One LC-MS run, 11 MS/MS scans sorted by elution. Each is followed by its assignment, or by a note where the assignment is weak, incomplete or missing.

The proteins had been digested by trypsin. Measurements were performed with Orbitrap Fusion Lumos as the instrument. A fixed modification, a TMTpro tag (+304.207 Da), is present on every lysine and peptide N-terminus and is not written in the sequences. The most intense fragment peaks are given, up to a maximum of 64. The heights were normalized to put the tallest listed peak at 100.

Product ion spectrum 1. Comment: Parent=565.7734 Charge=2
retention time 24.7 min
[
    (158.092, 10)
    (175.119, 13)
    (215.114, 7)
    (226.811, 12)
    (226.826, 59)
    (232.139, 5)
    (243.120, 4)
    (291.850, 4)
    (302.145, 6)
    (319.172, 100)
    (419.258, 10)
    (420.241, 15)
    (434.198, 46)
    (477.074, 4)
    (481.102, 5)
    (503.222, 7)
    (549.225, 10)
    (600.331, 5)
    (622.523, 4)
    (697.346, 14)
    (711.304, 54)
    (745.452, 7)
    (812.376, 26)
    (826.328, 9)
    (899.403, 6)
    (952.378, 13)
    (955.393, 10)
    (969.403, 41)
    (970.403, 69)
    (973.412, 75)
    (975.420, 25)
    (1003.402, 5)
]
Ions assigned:
- y(3), 319.172
- y(6), 711.304
- y(4), 434.198
- b(4), 812.376
- b(1), 420.241
- b(3), 697.346
- y(1), 175.119
- y(1)-NH3, 158.092
- y(2)-NH3, 215.114
- b(5), 899.403
- y(3)-NH3, 302.145
- y(2), 232.139
Candidate peptides:
1. N[Deamidated]YNDSGR [65%]
2. NYN[Deamidated]DSGR [30%]
Same sequence; the site is what is uncertain.
Source protein: S1 motif domain-containing protein (Bd0954, Q6MPA5)
Taxon: Bdellovibrio bacteriovorus
Precursor neutral mass: 1129.532 Da

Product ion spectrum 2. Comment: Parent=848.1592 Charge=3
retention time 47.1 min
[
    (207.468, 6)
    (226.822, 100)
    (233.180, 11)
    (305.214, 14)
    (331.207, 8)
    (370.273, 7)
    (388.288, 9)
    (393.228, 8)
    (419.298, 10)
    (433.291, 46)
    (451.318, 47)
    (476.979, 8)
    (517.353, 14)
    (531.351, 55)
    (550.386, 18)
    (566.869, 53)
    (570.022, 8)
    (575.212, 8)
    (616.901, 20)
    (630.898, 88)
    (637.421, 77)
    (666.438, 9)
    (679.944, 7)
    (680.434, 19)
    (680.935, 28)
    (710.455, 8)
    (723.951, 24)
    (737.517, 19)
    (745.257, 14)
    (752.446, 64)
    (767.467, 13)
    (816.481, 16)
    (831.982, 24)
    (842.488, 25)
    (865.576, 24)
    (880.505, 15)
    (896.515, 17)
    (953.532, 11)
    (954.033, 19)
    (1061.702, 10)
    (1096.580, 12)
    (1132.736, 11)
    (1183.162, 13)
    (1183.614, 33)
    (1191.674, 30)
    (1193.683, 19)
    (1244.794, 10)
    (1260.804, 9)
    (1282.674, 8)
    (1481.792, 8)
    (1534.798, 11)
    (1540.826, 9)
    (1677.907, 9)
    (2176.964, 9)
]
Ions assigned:
- b(6)++, 630.898
- y(3), 637.421
- y(4), 752.446
- b(4)++, 531.351
- b(5)++, 566.869
- y(1), 451.318
- b(2)++, 433.291
- y(8), 1183.614
- b(7)++ isotope, 680.935
- precursor-NH3+++, 842.488
- b(8)++, 723.951
- b(2), 865.576
- b(10)++, 831.982
- b(12)++ isotope, 954.033
- b(1), 737.517
- b(7)++, 680.434
- y(2), 550.386
- y(5), 880.505
- tag ion, 305.214
- b(9)++, 767.467
- y(7), 1096.580
- b(12)++, 953.532
- b(5), 1132.736
- b(4), 1061.702
- y(13), 1677.907
- b(6), 1260.804
- y(9), 1282.674
- y(11), 1481.792
Candidate peptides:
1. KQPVAQVSSEQN[Deamidated]SVK [95%]
PTMs: deamidation on N12
Molecular formula: C92[13C]21H191N23[15N]6O35
Explained intensity: 67%
Source protein: Uncharacterized protein (Bd2436, Q6MKF8)
Taxon: Bdellovibrio bacteriovorus
Precursor neutral mass: 2541.456 Da

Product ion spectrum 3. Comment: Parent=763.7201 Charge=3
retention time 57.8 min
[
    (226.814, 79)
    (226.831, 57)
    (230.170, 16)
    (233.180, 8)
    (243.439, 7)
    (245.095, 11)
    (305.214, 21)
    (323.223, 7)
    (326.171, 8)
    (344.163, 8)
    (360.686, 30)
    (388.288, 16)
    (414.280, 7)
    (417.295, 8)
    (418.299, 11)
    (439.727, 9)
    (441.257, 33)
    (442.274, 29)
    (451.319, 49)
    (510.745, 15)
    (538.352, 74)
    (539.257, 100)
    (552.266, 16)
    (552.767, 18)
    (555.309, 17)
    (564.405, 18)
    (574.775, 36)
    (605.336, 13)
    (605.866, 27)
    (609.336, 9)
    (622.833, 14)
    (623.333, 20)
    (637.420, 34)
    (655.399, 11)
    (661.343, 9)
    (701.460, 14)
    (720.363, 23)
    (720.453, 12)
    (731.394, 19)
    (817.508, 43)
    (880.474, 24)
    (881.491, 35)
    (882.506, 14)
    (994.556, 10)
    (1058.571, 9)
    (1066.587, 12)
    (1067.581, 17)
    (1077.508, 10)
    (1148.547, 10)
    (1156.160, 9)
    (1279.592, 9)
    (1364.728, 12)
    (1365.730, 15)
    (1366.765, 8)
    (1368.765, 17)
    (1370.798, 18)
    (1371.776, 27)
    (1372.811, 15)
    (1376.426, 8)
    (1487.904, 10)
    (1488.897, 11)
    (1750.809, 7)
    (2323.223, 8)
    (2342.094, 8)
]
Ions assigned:
- b(6)++, 539.257
- y(2), 538.352
- y(1), 451.319
- y(5)-CH4SO, 817.508
- b(7)++, 574.775
- y(3), 637.420
- y(5)++, 441.257
- b(3)++, 360.686
- b(1), 442.274
- b(3), 720.363
- tag ion, 305.214
- b(5)++, 510.745
- b(2), 605.336
- y(4)-CH4SO, 720.453
- int. PM[Oxidation], 245.095
- b(7), 1148.547
- b(6), 1077.508
- b(8), 1279.592
- int. PM[Oxidation]V, 344.163
- b(12), 1750.809
- a(1), 414.280
Candidate peptides:
1. HYDWNGAMQPM[Oxidation]VSK via the M+1 peak [85%]
2. HYDWNGAMQP[Oxidation]MVSK via the M+1 peak [10%]
Same sequence; the site is what is uncertain.
PTMs: oxidation on M11
Molecular formula: C89[13C]14H156N22[15N]4O28S2
Explained intensity: 45%
Precursor neutral mass: 2288.138 Da (M+1 peak)

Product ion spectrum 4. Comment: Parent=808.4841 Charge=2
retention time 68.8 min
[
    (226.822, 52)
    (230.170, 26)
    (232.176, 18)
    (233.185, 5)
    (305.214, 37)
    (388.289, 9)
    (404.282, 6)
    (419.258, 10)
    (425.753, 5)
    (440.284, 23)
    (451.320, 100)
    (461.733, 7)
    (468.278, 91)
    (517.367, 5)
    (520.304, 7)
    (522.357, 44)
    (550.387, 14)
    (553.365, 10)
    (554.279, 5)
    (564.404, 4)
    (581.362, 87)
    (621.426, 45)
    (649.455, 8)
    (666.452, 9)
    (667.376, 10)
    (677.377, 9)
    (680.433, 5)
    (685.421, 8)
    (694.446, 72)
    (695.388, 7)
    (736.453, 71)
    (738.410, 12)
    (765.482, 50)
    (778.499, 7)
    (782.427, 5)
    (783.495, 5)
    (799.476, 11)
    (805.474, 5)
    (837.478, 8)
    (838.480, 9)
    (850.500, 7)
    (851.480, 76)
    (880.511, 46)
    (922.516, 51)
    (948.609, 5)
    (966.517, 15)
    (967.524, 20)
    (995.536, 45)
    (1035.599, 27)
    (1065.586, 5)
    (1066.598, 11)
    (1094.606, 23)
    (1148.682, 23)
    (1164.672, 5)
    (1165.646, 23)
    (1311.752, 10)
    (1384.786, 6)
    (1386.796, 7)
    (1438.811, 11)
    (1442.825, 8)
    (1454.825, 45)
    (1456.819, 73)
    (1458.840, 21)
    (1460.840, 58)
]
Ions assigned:
- y(1), 451.320
- b(1), 468.278
- b(2), 581.362
- y(5), 851.480
- b(3), 694.446
- y(4), 736.453
- y(6), 922.516
- b(4), 765.482
- b(5), 880.511
- y(3), 621.426
- b(6), 995.536
- y(2), 522.357
- tag ion, 305.214
- y(7), 1035.599
- b(8), 1165.646
- a(1), 440.284
- y(8), 1148.682
- b(7), 1094.606
- precursor-H2O++, 799.476
- a(2), 553.365
- a(3), 666.452
Candidate peptides:
1. YLLAN[Deamidated]DVAK [99%]
PTMs: deamidation on N5
Molecular formula: C62[13C]14H124N12[15N]4O21
Explained intensity: 63%
Precursor neutral mass: 1614.954 Da

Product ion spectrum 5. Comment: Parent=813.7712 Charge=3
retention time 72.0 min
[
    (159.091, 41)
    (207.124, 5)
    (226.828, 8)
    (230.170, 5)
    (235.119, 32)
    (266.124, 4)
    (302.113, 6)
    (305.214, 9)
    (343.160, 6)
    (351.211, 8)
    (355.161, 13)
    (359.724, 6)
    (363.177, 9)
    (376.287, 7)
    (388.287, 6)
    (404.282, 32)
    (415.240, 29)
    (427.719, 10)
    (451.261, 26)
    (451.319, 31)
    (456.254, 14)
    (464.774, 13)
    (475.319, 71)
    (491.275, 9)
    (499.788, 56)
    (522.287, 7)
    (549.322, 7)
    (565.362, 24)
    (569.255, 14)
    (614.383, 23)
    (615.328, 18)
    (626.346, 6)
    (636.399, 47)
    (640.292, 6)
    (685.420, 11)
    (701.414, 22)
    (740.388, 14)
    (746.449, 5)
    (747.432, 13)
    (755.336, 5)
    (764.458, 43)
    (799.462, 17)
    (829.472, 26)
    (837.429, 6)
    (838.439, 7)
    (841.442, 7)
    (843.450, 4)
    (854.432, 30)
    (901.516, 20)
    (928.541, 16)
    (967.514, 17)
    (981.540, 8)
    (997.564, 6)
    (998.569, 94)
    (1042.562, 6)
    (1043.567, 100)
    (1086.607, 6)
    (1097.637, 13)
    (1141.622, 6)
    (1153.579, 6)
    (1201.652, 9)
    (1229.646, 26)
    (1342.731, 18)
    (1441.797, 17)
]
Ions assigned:
- y(1), 451.319
- b(5), 854.432
- y(2), 614.383
- b(6), 967.514
- y(4), 799.462
- b(4), 740.388
- y(3), 685.420
- tag ion, 305.214
- b(8), 1153.579
- y(7), 1086.607
- b(3), 626.346
Candidate peptides:
1. SSFNNIN[Deamidated]ASISSINAYK [90%]
PTMs: deamidation on N7
Molecular formula: C95[13C]14H173N23[15N]4O35
Explained intensity: 14%
Precursor neutral mass: 2438.292 Da

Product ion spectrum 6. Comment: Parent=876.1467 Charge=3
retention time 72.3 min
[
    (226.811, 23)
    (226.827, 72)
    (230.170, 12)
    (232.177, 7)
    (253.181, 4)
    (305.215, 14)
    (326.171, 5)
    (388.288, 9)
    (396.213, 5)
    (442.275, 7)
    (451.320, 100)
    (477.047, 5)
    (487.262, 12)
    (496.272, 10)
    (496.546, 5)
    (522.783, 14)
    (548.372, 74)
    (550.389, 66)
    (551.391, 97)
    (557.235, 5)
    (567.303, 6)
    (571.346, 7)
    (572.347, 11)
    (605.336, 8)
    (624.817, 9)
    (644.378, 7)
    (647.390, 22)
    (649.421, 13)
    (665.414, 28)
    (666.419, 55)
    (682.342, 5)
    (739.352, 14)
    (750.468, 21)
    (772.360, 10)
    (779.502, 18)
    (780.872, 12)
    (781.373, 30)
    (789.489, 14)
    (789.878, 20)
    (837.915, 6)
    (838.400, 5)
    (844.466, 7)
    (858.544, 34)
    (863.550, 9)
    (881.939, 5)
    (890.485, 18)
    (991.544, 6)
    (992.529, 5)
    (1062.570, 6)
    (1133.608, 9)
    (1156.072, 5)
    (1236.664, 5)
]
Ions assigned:
- y(1), 451.320
- y(2), 548.372
- b(11)-NH3++, 781.373
- y(4), 750.468
- b(11)++, 789.878
- b(4), 890.485
- b(6)-H2O++, 522.783
- tag ion, 305.215
- b(10)++, 739.352
- y(3), 649.421
- b(5)-H2O++, 487.262
- b(11)-H2O++, 780.872
- b(5)++, 496.272
- b(8)++, 624.817
- y(5), 863.550
- b(7), 1133.608
- b(2), 605.336
- b(1), 442.275
- b(12)-NH3++, 837.915
- b(6), 1062.570
- b(7)++, 567.303
- b(13)++, 881.939
- b(3)++, 396.213
Candidate peptides:
1. HYWVTAADNDTLAITTPK via the M+1 peak [99%]
PTMs: only the fixed ones
Molecular formula: C107[13C]14H187N25[15N]4O35
Explained intensity: 43%
Precursor neutral mass: 2625.418 Da (M+1 peak)

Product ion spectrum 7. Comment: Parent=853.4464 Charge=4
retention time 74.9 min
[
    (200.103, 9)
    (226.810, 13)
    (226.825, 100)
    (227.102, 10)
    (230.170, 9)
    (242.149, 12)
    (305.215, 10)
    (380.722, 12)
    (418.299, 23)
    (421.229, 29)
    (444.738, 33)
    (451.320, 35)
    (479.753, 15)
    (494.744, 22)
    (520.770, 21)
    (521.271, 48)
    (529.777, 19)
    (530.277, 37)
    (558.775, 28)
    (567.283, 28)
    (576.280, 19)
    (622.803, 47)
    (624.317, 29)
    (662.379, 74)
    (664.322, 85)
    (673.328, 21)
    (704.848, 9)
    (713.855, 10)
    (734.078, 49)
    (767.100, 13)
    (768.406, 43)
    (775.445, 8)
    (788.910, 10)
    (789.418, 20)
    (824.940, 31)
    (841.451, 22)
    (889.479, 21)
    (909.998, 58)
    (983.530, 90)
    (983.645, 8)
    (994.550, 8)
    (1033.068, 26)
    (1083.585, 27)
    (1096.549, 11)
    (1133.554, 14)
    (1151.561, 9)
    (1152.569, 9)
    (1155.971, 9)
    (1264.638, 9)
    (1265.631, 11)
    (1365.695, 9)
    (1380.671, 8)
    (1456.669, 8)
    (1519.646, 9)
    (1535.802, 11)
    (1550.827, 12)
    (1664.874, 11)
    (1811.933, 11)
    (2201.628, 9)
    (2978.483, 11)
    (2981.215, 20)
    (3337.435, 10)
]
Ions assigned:
- y(14)++, 983.530
- b(9)-H2O++, 664.322
- y(13)++, 909.998
- b(8)++, 622.803
- y(10)++, 768.406
- y(1), 451.320
- y(11)++, 824.940
- b(5)++, 421.229
- b(7)++, 558.775
- y(16)++, 1083.585
- y(15)++, 1033.068
- b(1), 418.299
- b(5), 841.451
- b(6)++, 494.744
- b(9)++, 673.328
- y(10), 1535.802
- tag ion, 305.215
- b(10)-H2O++, 713.855
- b(20)-H2O++, 1264.638
- y(8), 1365.695
Candidate peptides:
1. IHNGDM[Oxidation]QQTVFGILGINEEEQREK via the M+1 peak [99%]
PTMs: oxidation on M6
Molecular formula: C134[13C]14H239N37[15N]4O48S
Explained intensity: 44%
Precursor neutral mass: 3409.756 Da (M+1 peak)

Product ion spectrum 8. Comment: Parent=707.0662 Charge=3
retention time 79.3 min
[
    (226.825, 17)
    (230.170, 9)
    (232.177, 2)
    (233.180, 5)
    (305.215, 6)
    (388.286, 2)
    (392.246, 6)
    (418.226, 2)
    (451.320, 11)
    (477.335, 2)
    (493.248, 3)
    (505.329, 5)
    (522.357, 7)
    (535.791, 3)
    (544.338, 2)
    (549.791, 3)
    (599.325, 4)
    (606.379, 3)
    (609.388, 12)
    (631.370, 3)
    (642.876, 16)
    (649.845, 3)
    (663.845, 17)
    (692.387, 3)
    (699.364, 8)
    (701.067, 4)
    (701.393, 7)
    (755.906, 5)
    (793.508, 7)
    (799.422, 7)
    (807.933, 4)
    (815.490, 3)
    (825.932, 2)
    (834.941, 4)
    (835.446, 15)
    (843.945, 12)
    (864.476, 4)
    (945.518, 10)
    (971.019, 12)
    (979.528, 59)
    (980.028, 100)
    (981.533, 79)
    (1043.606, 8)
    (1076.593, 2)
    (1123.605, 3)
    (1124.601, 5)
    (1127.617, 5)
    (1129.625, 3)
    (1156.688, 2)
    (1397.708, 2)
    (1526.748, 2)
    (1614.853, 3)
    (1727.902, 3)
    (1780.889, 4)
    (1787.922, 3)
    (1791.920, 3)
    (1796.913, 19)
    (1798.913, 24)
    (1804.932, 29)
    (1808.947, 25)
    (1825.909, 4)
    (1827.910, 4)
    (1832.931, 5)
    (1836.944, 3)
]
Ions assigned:
- y(9)++, 642.876
- b(5), 835.446
- y(3), 609.388
- y(1), 451.320
- y(7), 1043.606
- y(2), 522.357
- y(12)-NH3++, 799.422
- y(5), 793.508
- precursor-NH3+++, 701.393
- b(1), 392.246
- tag ion, 305.215
- b(2), 505.329
- precursor-H2O+++, 701.067
- y(12)++, 807.933
- y(13)++, 864.476
- b(3), 606.379
- y(12), 1614.853
- y(8), 1156.688
- b(7), 1076.593
- b(10), 1397.708
- a(2), 477.335
Candidate peptides:
1. SLTNDQIVEALSAK + a sodium ion in place of a proton (+21.982 Da) (site open) [90%]
Source protein: Large ribosomal subunit protein bL12 (rplL, Q6MJ06)
Taxon: Bdellovibrio bacteriovorus
Precursor neutral mass: 2118.177 Da

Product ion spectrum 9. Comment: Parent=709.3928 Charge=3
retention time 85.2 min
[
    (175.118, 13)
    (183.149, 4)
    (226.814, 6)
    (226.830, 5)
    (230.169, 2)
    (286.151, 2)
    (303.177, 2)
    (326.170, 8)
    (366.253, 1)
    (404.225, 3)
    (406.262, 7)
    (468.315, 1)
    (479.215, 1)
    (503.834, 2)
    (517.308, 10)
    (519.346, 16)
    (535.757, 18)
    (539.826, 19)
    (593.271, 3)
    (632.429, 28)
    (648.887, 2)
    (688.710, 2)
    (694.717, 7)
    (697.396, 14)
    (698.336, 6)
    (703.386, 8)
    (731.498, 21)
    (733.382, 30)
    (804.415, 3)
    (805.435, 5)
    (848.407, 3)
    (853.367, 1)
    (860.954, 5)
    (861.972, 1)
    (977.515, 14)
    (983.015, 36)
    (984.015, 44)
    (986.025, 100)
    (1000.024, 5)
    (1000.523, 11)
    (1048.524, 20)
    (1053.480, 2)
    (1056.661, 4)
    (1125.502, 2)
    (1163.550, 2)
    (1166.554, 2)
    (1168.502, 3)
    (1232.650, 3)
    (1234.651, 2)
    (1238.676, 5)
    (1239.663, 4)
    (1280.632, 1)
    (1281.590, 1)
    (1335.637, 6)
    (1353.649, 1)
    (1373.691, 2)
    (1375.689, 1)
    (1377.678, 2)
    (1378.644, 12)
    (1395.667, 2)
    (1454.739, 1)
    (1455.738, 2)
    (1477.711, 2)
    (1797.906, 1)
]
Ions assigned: none
Candidate peptides: no confident match
Precursor neutral mass: 2125.157 Da

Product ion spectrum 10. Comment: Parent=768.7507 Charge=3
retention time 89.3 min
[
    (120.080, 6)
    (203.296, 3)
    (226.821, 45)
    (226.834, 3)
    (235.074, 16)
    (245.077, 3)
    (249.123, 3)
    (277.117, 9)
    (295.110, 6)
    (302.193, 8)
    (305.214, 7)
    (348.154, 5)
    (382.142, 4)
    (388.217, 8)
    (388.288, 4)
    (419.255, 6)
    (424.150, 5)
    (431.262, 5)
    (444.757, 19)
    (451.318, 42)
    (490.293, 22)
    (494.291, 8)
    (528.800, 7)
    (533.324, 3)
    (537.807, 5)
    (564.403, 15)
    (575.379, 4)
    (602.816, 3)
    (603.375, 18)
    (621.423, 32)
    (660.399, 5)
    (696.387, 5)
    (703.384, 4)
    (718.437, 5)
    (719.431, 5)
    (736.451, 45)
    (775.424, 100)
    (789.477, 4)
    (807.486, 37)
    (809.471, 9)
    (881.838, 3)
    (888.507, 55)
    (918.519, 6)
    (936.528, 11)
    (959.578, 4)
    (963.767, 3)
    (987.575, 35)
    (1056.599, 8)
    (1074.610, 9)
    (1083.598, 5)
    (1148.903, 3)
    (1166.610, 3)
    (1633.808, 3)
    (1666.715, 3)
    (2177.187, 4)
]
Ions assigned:
- b(5), 775.424
- b(6), 888.507
- y(4), 736.451
- y(1), 451.318
- y(5), 807.486
- b(7), 987.575
- y(3), 621.423
- b(2), 490.293
- b(3), 603.375
- int. SM[Oxidation], 235.074
- y(2), 564.403
- y(6), 936.528
- b(8), 1074.610
- int. FE, 277.117
- b(8)-H2O, 1056.599
- tag ion, 305.214
- b(1), 419.255
- int. M[Oxidation]F, 295.110
- y(6)-H2O, 918.519
- F immonium, 120.080
- y(7), 1083.598
- b(4), 660.399
- y(4)-H2O, 718.437
- int. FEA, 348.154
- int. M[Oxidation]FE, 424.150
- a(7), 959.578
- a(3), 575.379
- int. SM[Oxidation]F, 382.142
- int. FE-CO, 249.123
Candidate peptides:
1. NAIGDIVSM[Oxidation]FEAN[Deamidated]GLK [99%]
PTMs: oxidation on M9 and deamidation on N13
Molecular formula: C89[13C]14H168N20[15N]4O32S
Explained intensity: 75%
Source protein: Nucleoside diphosphate kinase (ndk, Q6MGU4)
Taxon: Bdellovibrio bacteriovorus
Precursor neutral mass: 2303.230 Da

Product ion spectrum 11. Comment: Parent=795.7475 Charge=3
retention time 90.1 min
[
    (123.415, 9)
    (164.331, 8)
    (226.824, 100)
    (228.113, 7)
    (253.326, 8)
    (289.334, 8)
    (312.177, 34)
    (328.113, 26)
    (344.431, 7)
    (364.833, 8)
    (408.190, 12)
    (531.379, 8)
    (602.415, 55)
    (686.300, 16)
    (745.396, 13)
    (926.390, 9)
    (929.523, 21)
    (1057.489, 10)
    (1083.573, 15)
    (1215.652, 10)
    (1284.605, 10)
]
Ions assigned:
- b(3), 602.415
- y(2), 312.177
- int. PDD, 328.113
- b(6), 929.523
- y(6), 686.300
- y(11), 1284.605
- b(2), 531.379
Candidate peptides:
1. LLAPDDVADLIQEMGADHR via the M+2 peak [90%]
PTMs: only the fixed ones
Molecular formula: C96[13C]7H168N26[15N]2O34S
Explained intensity: 43%
Source protein: Magnesium transporter MgtE (mgtE, Q6MK67)
Taxon: Bdellovibrio bacteriovorus
Precursor neutral mass: 2384.221 Da (M+2 peak)